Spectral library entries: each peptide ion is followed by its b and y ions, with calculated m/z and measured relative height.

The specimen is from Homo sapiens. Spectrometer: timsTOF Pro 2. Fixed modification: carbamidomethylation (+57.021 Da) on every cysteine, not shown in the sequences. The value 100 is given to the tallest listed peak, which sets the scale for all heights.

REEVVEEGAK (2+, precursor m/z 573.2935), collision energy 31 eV
[275.1714,41] <y3>; [286.1510,22] <b2>;
[404.2140,59] <y4>; [415.1936,44] <b3>;
[514.2620,77] <b4>; [533.2566,29] <y5>;
[613.3304,39] <b5>; [632.3250,24] <y6>;
[731.3934,35] <y7>; [742.3730,81] <b6>;
[860.4360,49] <y8>; [871.4156,77] <b7>;
[928.4371,22] <b8>; [989.4786,14] <y9>;
[999.4742,100] <b9>

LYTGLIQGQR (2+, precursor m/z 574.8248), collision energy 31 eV
[277.1547,27] <b2>; [303.1775,23] <y2>;
[360.1990,28] <y3>; [378.2024,14] <b3>;
[435.2238,22] <b4>; [488.2576,24] <y4>;
[548.3079,18] <b5>; [601.3416,49] <y5>;
[661.3920,16] <b6>; [714.4257,5] <y6>;
[771.4471,63] <y7>; [789.4505,11] <b7>;
[872.4949,100] <y8>; [1035.5582,13] <y9>

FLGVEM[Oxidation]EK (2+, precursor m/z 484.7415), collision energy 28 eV
[261.1598,20] <b2>; [423.1908,7] <y3>;
[546.2922,17] <b5>; [552.2334,21] <y4>;
[651.3018,21] <y5>; [708.3232,100] <y6>;
[821.4073,12] <y7>

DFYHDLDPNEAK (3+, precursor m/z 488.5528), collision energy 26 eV
[279.6477,51] <y5 2+>; [339.6295,31] <b5 2+>;
[347.1925,56] <y3>; [453.6851,36] <b7 2+>;
[461.2354,48] <y4>; [519.7462,57] <y9 2+>;
[558.2882,100] <y5>; [559.2329,21] <b9 2+>;
[563.2249,37] <b4>; [601.2778,54] <y10 2+>;
[673.3151,70] <y6>; [674.8120,40] <y11 2+>;
[678.2518,39] <b5>; [786.3992,32] <y7>;
[791.3359,21] <b6>; [901.4261,48] <y8>;
[906.3629,20] <b7>

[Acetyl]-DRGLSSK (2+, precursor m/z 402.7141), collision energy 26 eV
[234.1448,71] <y2>; [314.1459,16] <b2>;
[321.1768,100] <y3>; [371.1674,38] <b3>;
[434.2609,25] <y4>; [484.2514,33] <b4>;
[491.2824,61] <y5>; [571.2834,22] <b5>;
[658.3155,16] <b6>

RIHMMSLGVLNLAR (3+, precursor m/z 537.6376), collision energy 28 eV
[371.7321,15] <y7 2+>; [378.6858,16] <b6 2+>;
[513.2728,10] <b9 2+>; [538.2919,16] <b4>;
[671.3601,12] <y12 2+>; [683.3783,7] <b12 2+>;
[742.4570,100] <y7>; [756.3644,9] <b6>;
[855.5411,11] <y8>; [869.4484,29] <b7>

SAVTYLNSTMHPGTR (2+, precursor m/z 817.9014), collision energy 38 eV
[359.1925,58] <b4>; [430.2408,100] <y4>;
[567.2997,58] <y5>; [635.3399,40] <b6>;
[698.3403,35] <y6>; [749.3828,56] <b7>;
[799.3879,32] <y7>; [836.4149,8] <b8>;
[886.4200,33] <y8>; [1000.4629,23] <y9>;
[1068.5031,8] <b10>; [1113.5470,21] <y10>;
[1205.5619,70] <b11>; [1276.6102,22] <y11>